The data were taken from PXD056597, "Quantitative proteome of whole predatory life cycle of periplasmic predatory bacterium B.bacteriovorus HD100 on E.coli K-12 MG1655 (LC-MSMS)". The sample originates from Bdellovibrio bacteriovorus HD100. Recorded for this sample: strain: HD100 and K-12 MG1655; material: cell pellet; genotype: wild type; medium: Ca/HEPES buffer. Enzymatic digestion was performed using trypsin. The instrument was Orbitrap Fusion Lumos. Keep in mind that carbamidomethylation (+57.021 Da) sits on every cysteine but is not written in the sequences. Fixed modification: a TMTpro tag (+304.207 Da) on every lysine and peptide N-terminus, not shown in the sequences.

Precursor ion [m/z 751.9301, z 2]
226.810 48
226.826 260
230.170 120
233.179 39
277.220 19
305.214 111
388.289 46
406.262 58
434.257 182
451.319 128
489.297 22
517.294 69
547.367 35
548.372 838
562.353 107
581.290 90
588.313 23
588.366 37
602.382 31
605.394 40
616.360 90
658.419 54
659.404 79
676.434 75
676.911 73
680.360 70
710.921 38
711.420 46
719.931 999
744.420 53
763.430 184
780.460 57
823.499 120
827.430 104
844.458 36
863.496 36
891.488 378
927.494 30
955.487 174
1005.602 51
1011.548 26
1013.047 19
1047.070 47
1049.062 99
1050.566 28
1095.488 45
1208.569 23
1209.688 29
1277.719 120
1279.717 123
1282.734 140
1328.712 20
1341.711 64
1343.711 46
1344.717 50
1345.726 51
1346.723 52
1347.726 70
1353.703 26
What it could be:
1) EM[Oxidation]VFQPK (confidence 99%)
Modified residues: oxidation on M2 | Calculated mass: 1501.8460 Da | Backbone bonds with an ion: 6 of 6 | Protein: Translation initiation factor IF-2 (infB, Q6MMS6) | Observed mass: 1501.846 Da | Order not fixed by the main ion series: none
Peak annotations:
305.214: cleaved tag
406.262: a1
434.257: b1
451.319: y1
517.294: b2-CH4SO
548.372: y2
581.290: b2
616.360: b3-CH4SO
658.419: y3-H2O
659.404: y3-NH3
676.434: y3
680.360: b3
719.931: p-CH4SO 2+
763.430: b4-CH4SO
823.499: y4
827.430: b4
891.488: b5-CH4SO
927.494: a5
955.487: b5
1005.602: y6-CH4SO